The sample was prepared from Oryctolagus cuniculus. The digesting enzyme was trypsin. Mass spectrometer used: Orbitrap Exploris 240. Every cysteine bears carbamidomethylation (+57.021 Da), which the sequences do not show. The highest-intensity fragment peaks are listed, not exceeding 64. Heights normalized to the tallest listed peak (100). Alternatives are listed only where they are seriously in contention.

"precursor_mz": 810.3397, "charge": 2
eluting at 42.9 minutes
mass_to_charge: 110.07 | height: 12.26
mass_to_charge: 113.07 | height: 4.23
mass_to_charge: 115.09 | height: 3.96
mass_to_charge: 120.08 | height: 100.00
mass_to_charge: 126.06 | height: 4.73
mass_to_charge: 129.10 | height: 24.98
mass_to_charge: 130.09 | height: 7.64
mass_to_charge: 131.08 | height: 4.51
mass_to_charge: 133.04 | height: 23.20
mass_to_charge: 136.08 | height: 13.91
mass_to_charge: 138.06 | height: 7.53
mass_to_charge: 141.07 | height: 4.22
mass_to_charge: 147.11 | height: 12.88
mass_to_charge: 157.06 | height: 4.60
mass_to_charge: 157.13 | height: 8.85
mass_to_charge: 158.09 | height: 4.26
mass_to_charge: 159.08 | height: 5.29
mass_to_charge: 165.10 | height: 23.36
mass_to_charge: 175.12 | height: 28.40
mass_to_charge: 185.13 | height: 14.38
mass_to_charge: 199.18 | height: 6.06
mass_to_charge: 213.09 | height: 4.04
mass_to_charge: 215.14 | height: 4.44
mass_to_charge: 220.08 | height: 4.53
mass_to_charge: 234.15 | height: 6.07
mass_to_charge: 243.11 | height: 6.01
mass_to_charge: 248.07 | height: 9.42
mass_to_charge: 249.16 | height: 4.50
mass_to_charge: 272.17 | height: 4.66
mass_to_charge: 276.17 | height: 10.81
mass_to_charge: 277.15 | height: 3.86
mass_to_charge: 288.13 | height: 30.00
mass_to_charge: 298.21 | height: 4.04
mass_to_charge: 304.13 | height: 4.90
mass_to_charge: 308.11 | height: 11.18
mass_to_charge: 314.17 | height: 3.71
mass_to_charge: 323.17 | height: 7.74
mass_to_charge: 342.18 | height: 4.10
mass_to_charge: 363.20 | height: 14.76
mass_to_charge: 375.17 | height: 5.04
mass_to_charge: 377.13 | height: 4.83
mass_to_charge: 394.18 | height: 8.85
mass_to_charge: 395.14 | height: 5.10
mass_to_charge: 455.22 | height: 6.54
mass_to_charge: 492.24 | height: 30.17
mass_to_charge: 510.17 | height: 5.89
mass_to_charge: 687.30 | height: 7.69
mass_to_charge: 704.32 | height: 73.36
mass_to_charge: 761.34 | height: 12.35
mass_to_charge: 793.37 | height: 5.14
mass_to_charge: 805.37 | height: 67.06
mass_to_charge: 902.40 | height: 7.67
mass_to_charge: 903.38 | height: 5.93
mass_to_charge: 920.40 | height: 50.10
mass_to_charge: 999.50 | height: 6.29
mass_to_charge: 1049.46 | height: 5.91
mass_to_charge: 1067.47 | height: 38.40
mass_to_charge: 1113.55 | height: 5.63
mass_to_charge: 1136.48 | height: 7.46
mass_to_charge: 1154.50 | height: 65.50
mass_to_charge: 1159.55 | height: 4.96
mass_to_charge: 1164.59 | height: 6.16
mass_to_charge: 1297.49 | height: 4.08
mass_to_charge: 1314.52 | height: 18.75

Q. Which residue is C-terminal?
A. Arginine (R).

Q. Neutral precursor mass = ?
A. The neutral mass is 1618.665 Da, from (m/z − 1.00728) × 2.

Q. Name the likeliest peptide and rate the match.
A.
1. GTFCSFDTPDESTR, secure, 99%

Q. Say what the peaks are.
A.
* 120.08 = imm F
* 131.08 = a2
* 133.04 = imm C(cam)
* 141.07 = b2-H2O
* 158.09 = y1-NH3
* 159.08 = b2
* 175.12 = y1
* 213.09 = int(PD)
* 220.08 = int(CS-CO)
* 248.07 = int(CS)
* 276.17 = y2
* 288.13 = b3-H2O
* 308.11 = int(FC)
* 363.20 = y3
* 377.13 = int(FCS-H2O)
* 394.18 = y7-H2O^2
* 395.14 = int(FCS)
* 492.24 = y4
* 510.17 = int(CSFD)
* 687.30 = y6-NH3
* 704.32 = y6
* 805.37 = y7
* 920.40 = y8
* 1049.46 = y9-H2O
* 1067.47 = y9
* 1136.48 = y10-H2O
* 1154.50 = y10
* 1297.49 = y11-NH3
* 1314.52 = y11

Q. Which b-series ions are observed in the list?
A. b2.

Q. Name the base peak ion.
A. The signal at m/z 120.08 is annotated imm F: the immonium ion of phenylalanine.

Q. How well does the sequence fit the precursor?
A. Referenced to the computed m/z of 810.3358, the error is +4.9 ppm.

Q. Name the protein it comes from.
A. 4-aminobutyrate aminotransferase, mitochondrial (ABAT, A0A5F9DN53), residues 479 to 492.